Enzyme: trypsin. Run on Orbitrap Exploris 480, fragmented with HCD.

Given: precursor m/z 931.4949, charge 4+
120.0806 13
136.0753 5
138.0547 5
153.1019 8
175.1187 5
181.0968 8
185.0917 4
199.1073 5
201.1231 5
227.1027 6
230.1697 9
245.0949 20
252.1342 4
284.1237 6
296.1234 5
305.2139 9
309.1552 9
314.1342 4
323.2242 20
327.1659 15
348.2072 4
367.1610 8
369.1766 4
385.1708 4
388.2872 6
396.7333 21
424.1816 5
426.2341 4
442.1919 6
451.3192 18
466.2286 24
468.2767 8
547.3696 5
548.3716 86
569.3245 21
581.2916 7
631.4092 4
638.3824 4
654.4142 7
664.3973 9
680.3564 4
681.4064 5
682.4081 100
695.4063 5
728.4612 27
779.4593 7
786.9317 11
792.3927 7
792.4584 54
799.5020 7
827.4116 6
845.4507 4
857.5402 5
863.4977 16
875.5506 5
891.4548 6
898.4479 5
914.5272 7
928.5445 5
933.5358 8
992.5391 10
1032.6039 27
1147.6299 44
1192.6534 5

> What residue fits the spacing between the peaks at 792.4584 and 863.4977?
The step is 71.0393; alanine (A) has residue mass 71.0371 and matches it.

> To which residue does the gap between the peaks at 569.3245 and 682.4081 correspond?
Peak-to-peak difference 113.0836; matches leucine or isoleucine (L/I), residue mass 113.0841.

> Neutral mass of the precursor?
Using (m/z − 1.00728) × 4, the mass is 3721.950 Da.

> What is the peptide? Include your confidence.
[+304.2071]-YTLPPGVDPTQVSSSLSPEGTLTVEAPM[+15.9949]PK[+304.2071] - 99%

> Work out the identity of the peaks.
136.0753 Y immonium; 181.0968 int PT-H2O; 185.0917 int SP; 199.1073 int PT; 201.1231 int SL; 227.1027 int PE; 245.0949 int PM[+15.9949]; 252.1342 int PPG; 284.1237 int PEG; 296.1234 int DPT-H2O; 305.2139 whole tag; 309.1552 int PTQ-H2O; 314.1342 int DPT; 327.1659 int PTQ; 348.2072 y3^2+; 369.1766 int PGVD; 385.1708 int PEGT; 396.7333 y4^2+; 426.2341 int PTQV; 442.1919 int DPTQ; 451.3192 y1; 466.2286 int PPGVD; 468.2767 b1; 548.3716 y2; 569.3245 b2; 631.4092 y3-CH4SO; 654.4142 a3; 664.3973 b3-H2O; 682.4081 b3; 695.4063 y3; 728.4612 y4-CH4SO; 779.4593 b4; 792.4584 y4; 799.5020 y5-CH4SO; 845.4507 y13^2+; 863.4977 y5; 928.5445 y6-CH4SO; 933.5358 b6; 992.5391 y6; 1032.6039 b7; 1147.6299 b8; 1192.6534 y8

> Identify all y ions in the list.
y1, y2, y3, y4, y5, y6, y8 and y13.

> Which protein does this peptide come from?
Heat shock protein beta-1 (HSPB1, P04792), residues 142 to 171.